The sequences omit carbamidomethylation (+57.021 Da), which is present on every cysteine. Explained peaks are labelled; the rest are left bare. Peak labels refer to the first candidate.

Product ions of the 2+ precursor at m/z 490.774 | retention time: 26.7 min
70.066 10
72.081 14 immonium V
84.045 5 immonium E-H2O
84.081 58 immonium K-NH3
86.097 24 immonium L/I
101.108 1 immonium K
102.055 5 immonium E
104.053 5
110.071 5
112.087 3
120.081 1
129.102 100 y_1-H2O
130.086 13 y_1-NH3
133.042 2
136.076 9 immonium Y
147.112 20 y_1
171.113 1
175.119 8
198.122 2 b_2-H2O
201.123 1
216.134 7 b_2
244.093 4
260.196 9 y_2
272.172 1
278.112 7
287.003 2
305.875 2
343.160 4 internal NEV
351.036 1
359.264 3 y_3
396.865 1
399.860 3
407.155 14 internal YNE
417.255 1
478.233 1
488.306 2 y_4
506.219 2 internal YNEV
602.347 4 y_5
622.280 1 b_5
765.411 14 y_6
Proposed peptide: SKYNEVLK
Assignment confidence: 99%
Calculated mass: 979.5338 Da; Backbone bonds with an ion: 6 of 7; Order not fixed by the main ion series: S1-K2

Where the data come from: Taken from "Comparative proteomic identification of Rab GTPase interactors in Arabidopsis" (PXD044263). The sample was sourced from Arabidopsis thaliana. Digestion: trypsin. MS used: Q Exactive.